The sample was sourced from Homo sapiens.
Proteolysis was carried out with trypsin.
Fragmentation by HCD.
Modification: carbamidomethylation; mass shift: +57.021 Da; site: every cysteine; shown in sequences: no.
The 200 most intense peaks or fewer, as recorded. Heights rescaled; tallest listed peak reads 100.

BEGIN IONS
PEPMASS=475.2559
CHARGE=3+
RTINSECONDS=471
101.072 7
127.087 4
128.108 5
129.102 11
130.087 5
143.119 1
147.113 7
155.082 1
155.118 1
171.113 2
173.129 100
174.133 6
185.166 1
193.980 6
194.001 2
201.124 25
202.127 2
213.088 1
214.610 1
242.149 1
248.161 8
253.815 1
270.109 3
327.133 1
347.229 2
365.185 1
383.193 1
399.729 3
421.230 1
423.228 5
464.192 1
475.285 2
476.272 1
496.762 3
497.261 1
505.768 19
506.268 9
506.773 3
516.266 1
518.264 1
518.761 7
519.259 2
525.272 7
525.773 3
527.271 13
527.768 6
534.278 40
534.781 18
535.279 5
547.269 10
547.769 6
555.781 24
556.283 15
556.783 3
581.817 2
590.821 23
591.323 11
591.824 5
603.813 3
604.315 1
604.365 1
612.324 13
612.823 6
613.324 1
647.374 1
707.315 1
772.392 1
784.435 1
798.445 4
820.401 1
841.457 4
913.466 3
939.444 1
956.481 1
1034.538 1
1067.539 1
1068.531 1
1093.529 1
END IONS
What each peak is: y1 at 147.113, y2 at 248.161, y3 at 347.229, y5 at 647.374, y6 at 784.435, y7 at 841.457, y7 2+ at 421.230, y8 at 956.481, y9 2+ at 527.271, y10 2+ at 555.781, y11 2+ at 612.324, b2 at 201.124, y1-H2O at 129.102, y1-NH3 at 130.087, y9-H2O 2+ at 518.264, y9-NH3 2+ at 518.761, y10-NH3 at 1093.529, y10-NH3 2+ at 547.269, y11-NH3 2+ at 603.813, a2 at 173.129, internal-GP-CO at 127.087, internal-IG-CO at 143.119, internal-GP at 155.082, internal-IG at 171.113, internal-PD at 213.088, internal-GPD at 270.109, internal-GPDG at 327.133, internal-IGPD at 383.193, internal-PDGHK(carb)E at 707.315, a2 M+1 at 174.133, b2 M+1 at 202.127, y9-NH3 2+ M+1 at 519.259, y9 2+ M+1 at 527.768, y10-NH3 2+ M+1 at 547.769, y10 2+ M+1 at 556.283, y10 2+ M+2 at 556.783, y11-NH3 2+ M+1 at 604.315, y11 2+ M+1 at 612.823, y11 2+ M+2 at 613.324
Best hit: TVIGPDGHK(carb)EVTK, 55% / (carb)-TVIGPDGHKEVTK, 45%
Species: Homo sapiens
Precursor neutral mass: 1422.746 Da